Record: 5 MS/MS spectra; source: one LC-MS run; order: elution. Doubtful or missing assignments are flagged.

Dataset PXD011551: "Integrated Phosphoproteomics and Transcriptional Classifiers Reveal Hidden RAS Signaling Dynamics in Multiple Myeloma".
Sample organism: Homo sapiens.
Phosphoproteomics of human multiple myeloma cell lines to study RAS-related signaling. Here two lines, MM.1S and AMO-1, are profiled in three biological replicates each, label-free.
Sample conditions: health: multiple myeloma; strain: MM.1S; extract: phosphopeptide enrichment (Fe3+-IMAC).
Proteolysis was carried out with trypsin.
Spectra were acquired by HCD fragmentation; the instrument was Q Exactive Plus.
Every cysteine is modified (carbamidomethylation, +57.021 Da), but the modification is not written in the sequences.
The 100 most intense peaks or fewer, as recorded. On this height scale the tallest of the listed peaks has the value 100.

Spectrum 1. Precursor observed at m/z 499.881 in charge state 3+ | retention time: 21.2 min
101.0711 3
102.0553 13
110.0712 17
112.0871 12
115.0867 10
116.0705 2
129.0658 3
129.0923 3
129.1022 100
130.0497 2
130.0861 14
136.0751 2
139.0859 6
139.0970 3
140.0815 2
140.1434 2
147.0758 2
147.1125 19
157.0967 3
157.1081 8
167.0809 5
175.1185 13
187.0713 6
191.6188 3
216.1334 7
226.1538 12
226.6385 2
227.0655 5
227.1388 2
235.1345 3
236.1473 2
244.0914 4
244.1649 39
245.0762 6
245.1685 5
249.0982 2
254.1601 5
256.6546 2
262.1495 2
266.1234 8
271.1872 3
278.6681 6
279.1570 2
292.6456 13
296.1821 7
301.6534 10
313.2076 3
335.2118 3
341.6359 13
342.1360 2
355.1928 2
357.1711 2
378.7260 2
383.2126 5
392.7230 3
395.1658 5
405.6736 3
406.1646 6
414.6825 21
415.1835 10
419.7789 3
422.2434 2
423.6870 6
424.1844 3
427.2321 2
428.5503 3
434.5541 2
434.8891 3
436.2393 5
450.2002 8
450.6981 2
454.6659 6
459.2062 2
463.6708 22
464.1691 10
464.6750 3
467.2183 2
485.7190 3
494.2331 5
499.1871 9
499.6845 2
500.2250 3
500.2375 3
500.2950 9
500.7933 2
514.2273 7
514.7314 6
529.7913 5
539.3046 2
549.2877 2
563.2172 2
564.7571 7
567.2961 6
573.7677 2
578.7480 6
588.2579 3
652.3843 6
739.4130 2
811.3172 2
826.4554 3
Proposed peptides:
#1 RRS[Phospho]SDEDAAGEPK (55%)
#2 RRSS[Phospho]DEDAAGEPK (40%)
Organism: Homo sapiens
Peak identities for the leading candidate:
129.1022,y1-H2O
244.1649,y2
463.6708,b7²⁺
414.6825,b7-H3PO4²⁺
147.1125,y1
130.0861,y1-NH3
102.0553,Imm-E
341.6359,b5²⁺
292.6456,b5-H3PO4²⁺
226.1538,y2-H2O
112.0871,Imm-R-NH3
464.1691,b7²⁺+i
415.1835,b7-H3PO4²⁺+i
450.2002,b8-H3PO4²⁺
157.1081,b2²⁺
296.1821,b2-NH3
514.2273,b10-H3PO4²⁺
454.6659,b7-H2O²⁺
578.7480,b11-H3PO4²⁺
514.7314,b10-H3PO4²⁺+i
245.1685,y2+i
235.1345,b4-H3PO4²⁺
191.6188,b3-H3PO4²⁺
313.2076,b2
485.7190,b9-H3PO4²⁺
464.6750,b7²⁺+2i
563.2172,b10²⁺
450.6981,b8-H3PO4²⁺+i
342.1360,b5²⁺+i
467.2183,p-H3PO4³⁺
357.1711,b6-H3PO4²⁺
355.1928,y3-H2O

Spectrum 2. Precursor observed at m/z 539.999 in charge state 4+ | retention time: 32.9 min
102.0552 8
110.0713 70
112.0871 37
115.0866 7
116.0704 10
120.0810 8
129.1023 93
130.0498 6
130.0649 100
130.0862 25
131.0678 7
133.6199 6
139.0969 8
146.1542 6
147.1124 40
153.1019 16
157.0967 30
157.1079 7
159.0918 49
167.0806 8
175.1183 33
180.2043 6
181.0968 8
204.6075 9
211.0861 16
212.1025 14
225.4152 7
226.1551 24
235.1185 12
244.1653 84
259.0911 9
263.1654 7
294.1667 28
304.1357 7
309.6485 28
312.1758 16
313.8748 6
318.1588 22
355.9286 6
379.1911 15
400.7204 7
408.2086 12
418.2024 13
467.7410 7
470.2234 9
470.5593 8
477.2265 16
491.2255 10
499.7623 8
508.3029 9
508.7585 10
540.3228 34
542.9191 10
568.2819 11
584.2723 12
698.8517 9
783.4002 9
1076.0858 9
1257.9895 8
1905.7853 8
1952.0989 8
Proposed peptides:
#1 RHNS[Phospho]WSSSSRHPNQATPK (70%)
#2 RHNSWS[Phospho]SSSRHPNQATPK (5%)
#3 RHNSWSS[Phospho]SSRHPNQATPK (5%)
Organism: Homo sapiens
Peak identities for the leading candidate:
129.1023,y1-H2O
244.1653,y2
110.0713,Imm-H
159.0918,Imm-W
147.1124,y1
112.0871,Imm-R-NH3
294.1667,b2
130.0862,y1-NH3
226.1551,y2-H2O
477.2265,b4-H3PO4
418.2024,SSSR internal
584.2723,b10-H3PO4²⁺
408.2086,b3
698.8517,y13²⁺
204.6075,b3²⁺

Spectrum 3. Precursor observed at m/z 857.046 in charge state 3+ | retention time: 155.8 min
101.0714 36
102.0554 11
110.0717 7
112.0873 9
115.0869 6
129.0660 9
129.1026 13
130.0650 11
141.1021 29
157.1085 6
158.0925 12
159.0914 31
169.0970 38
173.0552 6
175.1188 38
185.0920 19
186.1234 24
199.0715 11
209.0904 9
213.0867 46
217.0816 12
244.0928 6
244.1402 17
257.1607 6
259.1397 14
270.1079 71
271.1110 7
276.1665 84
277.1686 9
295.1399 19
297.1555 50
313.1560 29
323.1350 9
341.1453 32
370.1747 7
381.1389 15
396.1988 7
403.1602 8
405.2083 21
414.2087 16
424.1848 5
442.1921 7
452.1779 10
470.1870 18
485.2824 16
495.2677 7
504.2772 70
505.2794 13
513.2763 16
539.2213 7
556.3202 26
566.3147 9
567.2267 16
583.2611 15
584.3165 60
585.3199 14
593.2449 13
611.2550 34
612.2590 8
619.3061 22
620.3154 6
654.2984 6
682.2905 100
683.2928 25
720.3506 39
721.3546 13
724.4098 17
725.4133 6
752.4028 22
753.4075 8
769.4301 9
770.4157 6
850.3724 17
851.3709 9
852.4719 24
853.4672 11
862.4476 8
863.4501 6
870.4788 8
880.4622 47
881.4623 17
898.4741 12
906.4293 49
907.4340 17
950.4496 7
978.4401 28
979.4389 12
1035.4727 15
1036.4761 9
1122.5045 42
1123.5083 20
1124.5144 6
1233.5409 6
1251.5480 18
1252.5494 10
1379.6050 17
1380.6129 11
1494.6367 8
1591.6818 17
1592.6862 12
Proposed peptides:
#1 RSS[Phospho]TVAPAQPDGAESEWTDVETR (80%)
#2 RS[Phospho]STVAPAQPDGAESEWTDVETR (10%)
#3 RSST[Phospho]VAPAQPDGAESEWTDVETR (5%)
Organism: Homo sapiens
Peak identities for the leading candidate:
682.2905,b6
276.1665,y2
270.1079,PDG internal
504.2772,y4
584.3165,b6-H3PO4
297.1555,PAQ internal
906.4293,y7
880.4622,b9-H3PO4
213.0867,PD internal
1122.5045,y9
720.3506,y6
175.1188,y1
169.0970,AP internal
101.0714,Imm-Q
611.2550,b5
341.1453,QPD internal
159.0914,Imm-W
141.1021,AP-CO internal
978.4401,b9
683.2928,b6+i
752.4028,b8-H3PO4
619.3061,y5
405.2083,y3
1123.5083,y9+i
185.0920,PD-CO internal
470.1870,PDGAE internal
1251.5480,y10
907.4340,y7+i
881.4623,b9-H3PO4+i
1379.6050,y12
244.1402,b2
1591.6818,y14
513.2763,b5-H3PO4
414.2087,b4-H3PO4
1035.4727,y8
583.2611,a5
585.3199,b6-H3PO4+i
259.1397,y2-NH3
505.2794,y4+i
593.2449,b5-H2O
721.3546,y6+i
158.0925,y1-NH3
1592.6862,y14+i
217.0816,ES internal
979.4389,b9+i
1380.6129,y12+i
199.0715,ES-H2O internal
102.0554,Imm-E
1252.5494,y10+i
277.1686,y2+i
129.0660,GA internal
112.0873,Imm-R-NH3
1036.4761,y8+i
403.1602,SEW internal
753.4075,b8-H3PO4+i
1494.6367,y13
612.2590,b5+i
271.1110,PDG internal+i
950.4496,a9
620.3154,y5+i
654.2984,a6
157.1085,y1-H2O
244.0928,DGA internal
1233.5409,y10-H2O
1124.5144,y9+2i
173.0552,DG internal

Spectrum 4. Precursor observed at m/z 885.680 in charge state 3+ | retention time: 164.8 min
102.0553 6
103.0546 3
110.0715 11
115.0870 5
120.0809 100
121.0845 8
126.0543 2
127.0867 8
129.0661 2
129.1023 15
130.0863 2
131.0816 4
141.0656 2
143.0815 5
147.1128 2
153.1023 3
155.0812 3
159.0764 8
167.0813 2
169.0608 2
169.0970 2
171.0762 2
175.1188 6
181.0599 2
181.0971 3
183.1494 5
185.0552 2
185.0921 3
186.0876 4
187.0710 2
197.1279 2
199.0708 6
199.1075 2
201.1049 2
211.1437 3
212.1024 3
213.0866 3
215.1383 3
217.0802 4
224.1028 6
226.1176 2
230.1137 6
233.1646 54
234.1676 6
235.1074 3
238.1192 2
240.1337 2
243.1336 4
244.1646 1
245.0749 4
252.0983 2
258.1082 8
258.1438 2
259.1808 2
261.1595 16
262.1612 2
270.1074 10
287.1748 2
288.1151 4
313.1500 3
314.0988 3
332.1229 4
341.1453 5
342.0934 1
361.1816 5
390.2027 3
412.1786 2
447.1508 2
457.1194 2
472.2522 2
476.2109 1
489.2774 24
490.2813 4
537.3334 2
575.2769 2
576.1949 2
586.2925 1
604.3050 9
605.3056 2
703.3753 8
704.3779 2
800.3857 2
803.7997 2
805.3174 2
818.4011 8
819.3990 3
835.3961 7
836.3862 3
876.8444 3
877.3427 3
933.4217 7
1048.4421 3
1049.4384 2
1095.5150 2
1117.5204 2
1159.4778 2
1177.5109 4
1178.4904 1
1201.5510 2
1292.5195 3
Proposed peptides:
#1 FLESAAADFS[Phospho]DEDEDDDVDGREK (98%)
Calculated mass: 2654.0181 Da | Intensity explained: 67% | Backbone bonds with an ion: 9 of 22 | Organism: Homo sapiens
Peak identities:
120.0809,Imm-F
233.1646,a2
489.2774,y4
261.1595,b2
129.1023,y1-H2O
604.3050,y5
159.0764,SA internal
121.0845,Imm-F+i
258.1082,AAD internal
818.4011,y7
703.3753,y6
933.4217,y8
234.1676,a2+i
102.0553,Imm-E
199.0708,ES-H2O internal
230.1137,SAA internal
115.0870,AA-CO internal
143.0815,AA internal
245.0749,DE internal
217.0802,ES internal
490.2813,y4+i
131.0816,SA-CO internal
243.1336,LE internal
215.1383,LE-CO internal
1292.5195,y11
819.3990,y7+i
876.8444,y15-H3PO4²⁺
877.3427,y15-H3PO4²⁺+i
212.1024,SAA-H2O internal
390.2027,b3
147.1128,y1
605.3056,y5+i
187.0710,AD internal
1159.4778,y10-H2O
130.0863,y1-NH3
141.0656,SA-H2O internal
472.2522,y4-NH3
704.3779,y6+i
800.3857,y7-H2O
258.1438,y2-H2O
262.1612,b2+i
586.2925,y5-H2O

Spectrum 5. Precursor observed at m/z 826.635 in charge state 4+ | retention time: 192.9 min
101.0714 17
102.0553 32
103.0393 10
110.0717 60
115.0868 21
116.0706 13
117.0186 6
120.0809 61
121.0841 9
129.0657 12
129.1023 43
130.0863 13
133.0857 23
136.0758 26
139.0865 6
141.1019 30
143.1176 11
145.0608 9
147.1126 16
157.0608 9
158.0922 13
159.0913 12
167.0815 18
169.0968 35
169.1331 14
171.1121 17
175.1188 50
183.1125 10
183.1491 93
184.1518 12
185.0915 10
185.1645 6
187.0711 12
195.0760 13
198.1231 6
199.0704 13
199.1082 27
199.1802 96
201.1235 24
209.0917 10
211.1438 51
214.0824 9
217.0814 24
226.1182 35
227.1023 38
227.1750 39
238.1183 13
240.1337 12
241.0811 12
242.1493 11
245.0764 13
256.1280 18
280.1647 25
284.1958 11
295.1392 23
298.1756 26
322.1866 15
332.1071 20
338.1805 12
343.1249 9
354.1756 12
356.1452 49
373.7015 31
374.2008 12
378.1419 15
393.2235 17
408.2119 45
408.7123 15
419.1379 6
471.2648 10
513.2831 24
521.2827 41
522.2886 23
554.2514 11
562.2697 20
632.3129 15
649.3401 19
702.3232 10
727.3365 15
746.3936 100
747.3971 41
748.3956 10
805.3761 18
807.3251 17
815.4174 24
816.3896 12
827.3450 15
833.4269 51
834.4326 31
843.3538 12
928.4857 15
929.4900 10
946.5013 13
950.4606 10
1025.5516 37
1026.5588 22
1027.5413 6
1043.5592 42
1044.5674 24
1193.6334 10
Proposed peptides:
#1 LLGSSEDLSSDS[Phospho]ESHLPEEPAPLSPQQAFR (25%)
#2 LLGSSEDLSSDSES[Phospho]HLPEEPAPLSPQQAFR (20%)
#3 LLGSSEDLSS[Phospho]DSESHLPEEPAPLSPQQAFR (20%)
#4 LLGSSEDLS[Phospho]SDSESHLPEEPAPLSPQQAFR (15%)
Peak identities for the leading candidate:
746.3936,y6
199.1802,a2
183.1491,LP-CO internal
120.0809,Imm-F
110.0717,Imm-H
211.1438,LP internal
833.4269,y7
175.1188,y1
356.1452,PEE internal
408.2119,y7-H2O²⁺
1043.5592,y9
747.3971,y6+i
521.2827,y4
227.1750,b2
227.1023,PE internal
1025.5516,y9-H2O
169.0968,PA internal
226.1182,PQ internal
102.0553,Imm-E
834.4326,y7+i
373.7015,y6²⁺
141.1019,PA-CO internal
199.1082,PE-CO internal
298.1756,PLS internal
280.1647,PLS-H2O internal
201.1235,LS internal
217.0814,SE internal
815.4174,b8
513.2831,y9-H2O²⁺
1044.5674,y9+i
522.2886,y4+i
1026.5588,y9-H2O+i
332.1071,SED internal
649.3401,y5
167.0815,SP-H2O internal
171.1121,LG internal
101.0714,Imm-Q
393.2235,y3
408.7123,y7-H2O²⁺+i
322.1866,y2
632.3129,y5-NH3
199.0704,SE-H2O internal
158.0922,y1-NH3
946.5013,y8
245.0764,ED internal
816.3896,y7-NH3
184.1518,LP-CO internal+i
354.1756,PQQ internal
374.2008,y6²⁺+i
338.1805,SHL internal
284.1958,b3
143.1176,LG-CO internal
209.0917,PE-H2O internal
185.0915,SP internal
1193.6334,y11-H2O
748.3956,y6+2i
702.3232,b7
183.1125,LS-H2O internal
121.0841,Imm-F+i
145.0608,GS internal
198.1231,PQ-CO internal
419.1379,SSED internal